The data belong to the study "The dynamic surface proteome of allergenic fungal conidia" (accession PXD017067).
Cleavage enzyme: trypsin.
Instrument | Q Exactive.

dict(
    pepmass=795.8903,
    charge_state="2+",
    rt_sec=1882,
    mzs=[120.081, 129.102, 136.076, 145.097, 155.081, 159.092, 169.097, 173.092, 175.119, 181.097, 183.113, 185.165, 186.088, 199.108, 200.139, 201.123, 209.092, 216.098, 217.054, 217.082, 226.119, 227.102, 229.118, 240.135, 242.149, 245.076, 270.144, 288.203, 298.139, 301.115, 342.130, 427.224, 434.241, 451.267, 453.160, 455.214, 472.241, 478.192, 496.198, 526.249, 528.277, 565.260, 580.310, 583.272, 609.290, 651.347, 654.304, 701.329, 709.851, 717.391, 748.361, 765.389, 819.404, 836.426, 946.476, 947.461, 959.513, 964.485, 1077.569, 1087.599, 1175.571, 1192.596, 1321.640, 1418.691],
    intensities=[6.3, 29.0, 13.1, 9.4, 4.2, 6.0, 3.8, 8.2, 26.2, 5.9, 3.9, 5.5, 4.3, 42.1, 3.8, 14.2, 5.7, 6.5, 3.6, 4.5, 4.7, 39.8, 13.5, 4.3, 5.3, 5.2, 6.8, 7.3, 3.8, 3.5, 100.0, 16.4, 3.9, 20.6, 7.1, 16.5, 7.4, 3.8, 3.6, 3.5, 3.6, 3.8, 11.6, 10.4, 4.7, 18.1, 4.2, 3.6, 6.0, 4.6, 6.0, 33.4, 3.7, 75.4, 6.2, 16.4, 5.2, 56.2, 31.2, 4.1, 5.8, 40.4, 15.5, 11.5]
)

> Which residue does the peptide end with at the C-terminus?
It is arginine (R).

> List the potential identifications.
* ATPEDLQANAEYIR - 0.99

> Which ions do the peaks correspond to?
- 342.130: int(PED)
- 836.426: y7
- 964.485: y8
- 199.108: int(TP)
- 1192.596: y10
- 227.102: int(PE)
- 765.389: y6
- 1077.569: y9
- 175.119: y1
- 451.267: y3
- 651.347: y5
- 455.214: int(PEDL)
- 947.461: y8-NH3
- 1321.640: y11
- 201.123: int(DL-CO)
- 229.118: int(DL)
- 136.076: Y immonium
- 580.310: y4
- 1418.691: y12
- 583.272: int(PEDLQ)
- 145.097: a2
- 173.092: b2
- 288.203: y2
- 270.144: b3
- 946.476: y8-H2O
- 748.361: y6-NH3
- 709.851: y12++
- 181.097: int(TP-H2O)
- 1175.571: y10-NH3
- 209.092: int(PE-H2O)
- 242.149: a3
- 245.076: int(ED)
- 609.290: b6-H2O
- 217.082: int(ED-CO)
- 186.088: int(AN)
- 155.081: b2-H2O
- 434.241: y3-NH3
- 478.192: int(NAEY)
- 819.404: y7-NH3